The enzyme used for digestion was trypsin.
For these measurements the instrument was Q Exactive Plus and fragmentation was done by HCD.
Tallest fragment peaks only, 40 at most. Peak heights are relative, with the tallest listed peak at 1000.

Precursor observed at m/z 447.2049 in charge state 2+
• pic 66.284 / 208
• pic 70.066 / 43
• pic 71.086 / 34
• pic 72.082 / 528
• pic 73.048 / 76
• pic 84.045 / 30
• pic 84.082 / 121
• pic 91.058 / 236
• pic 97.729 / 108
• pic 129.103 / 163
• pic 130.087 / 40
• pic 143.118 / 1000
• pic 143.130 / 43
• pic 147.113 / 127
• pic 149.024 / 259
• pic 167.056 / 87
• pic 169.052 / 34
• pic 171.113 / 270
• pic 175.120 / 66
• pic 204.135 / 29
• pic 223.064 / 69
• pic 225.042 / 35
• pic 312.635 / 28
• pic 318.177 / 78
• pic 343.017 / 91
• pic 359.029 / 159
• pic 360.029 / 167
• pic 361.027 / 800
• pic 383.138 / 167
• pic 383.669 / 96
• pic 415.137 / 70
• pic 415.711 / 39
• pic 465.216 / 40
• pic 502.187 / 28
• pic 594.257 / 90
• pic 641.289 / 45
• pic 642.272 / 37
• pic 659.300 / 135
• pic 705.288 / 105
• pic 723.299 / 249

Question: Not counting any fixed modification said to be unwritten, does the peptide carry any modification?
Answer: Yes, the peptide carries oxidation on M5.

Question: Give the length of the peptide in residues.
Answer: Residues: 8.

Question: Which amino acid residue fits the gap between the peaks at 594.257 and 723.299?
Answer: The interval measures 129.042 and matches glutamate (E), residue mass 129.043.

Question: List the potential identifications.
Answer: AVEEM[Oxidation]NGK, probability 0.99

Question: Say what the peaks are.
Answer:
immonium V: 72.082
immonium E-H2O: 84.045
immonium K-NH3: 84.082
y1-H2O: 129.103
y1-NH3: 130.087
a2: 143.118
y1: 147.113
b2: 171.113
y2: 204.135
y3: 318.177
y4: 465.216
y5: 594.257
y6-CH4SO: 659.300
y6-H2O: 705.288
y6: 723.299

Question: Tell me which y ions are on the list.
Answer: y1, y2, y3, y4, y5 and y6.

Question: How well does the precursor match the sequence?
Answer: Error in ppm: -0.9 (calculated m/z 447.2053).

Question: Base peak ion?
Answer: m/z 143.118 = a2; the first 2 residues (AV), charge 1+, minus CO.